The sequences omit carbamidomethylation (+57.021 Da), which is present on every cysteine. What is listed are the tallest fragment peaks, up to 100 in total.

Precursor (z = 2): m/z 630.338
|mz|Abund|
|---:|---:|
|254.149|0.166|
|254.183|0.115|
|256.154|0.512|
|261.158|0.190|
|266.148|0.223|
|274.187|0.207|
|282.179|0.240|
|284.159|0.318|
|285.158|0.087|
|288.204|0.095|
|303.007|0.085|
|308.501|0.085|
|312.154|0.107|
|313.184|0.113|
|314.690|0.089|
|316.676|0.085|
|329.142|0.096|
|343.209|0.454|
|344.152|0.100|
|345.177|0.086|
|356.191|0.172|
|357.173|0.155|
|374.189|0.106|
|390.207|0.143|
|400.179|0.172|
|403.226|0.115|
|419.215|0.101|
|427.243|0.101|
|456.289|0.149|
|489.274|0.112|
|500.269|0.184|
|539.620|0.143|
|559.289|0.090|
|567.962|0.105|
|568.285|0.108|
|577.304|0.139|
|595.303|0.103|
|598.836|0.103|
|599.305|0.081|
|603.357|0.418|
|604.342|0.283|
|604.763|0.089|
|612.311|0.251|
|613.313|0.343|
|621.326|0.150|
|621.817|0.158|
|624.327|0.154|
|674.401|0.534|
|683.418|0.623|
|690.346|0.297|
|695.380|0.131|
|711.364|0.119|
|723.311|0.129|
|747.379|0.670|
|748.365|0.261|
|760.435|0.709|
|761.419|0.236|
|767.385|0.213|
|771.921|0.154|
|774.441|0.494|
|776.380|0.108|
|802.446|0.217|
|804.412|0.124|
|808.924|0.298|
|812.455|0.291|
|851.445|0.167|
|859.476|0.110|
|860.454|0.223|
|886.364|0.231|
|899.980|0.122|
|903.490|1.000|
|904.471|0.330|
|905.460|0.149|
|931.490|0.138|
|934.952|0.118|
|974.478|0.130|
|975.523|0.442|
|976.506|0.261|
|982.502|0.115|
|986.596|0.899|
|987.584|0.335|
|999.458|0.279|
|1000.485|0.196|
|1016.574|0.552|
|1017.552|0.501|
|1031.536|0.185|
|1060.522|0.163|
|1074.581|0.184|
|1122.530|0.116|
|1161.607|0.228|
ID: LENTQAFLPAR
How sure: 99%
Modifications: none | Intensity explained: 19% | Cleavages seen: 7 of 10 | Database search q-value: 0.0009 | Observed mass: 1258.661 Da | Order not fixed by the main ion series: L1-E2, P9-R11
Peaks accounted for: y3 at 343.21; b3 at 357.17; y4 at 456.29; y9-H2O++ at 500.27; y5 at 603.36; precursor-H2O++ at 621.33; precursor-NH3++ at 621.82; y6 at 674.40; y7 at 802.45; y8 at 903.49; y9 at 1017.55

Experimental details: In terms of species, the sample is from Myxococcus xanthus. The study asks how the diguanylate cyclase DmxA is recruited to the cell division site in Myxococcus xanthus and how its cytokinesis-timed c-di-GMP burst yields phenotypically similar daughter cells. Proximity labelling with miniTurbo-tagged baits (DmxA, FtsK) versus an sfGFP-miniTurbo control was used in cephalexin-treated cells to find divisome partners. Recorded for this sample: material: cells; treatment: biotin 100 µM and cephalexin 35 µg/ml; time: 4 h; medium: 1% CTT liquid medium; extract: streptavidin enrichment of biotinylated proteins, on-bead tryptic digest. Protein digestion was performed with trypsin. Precursors were fragmented using HCD; instrument: Orbitrap Exploris 480.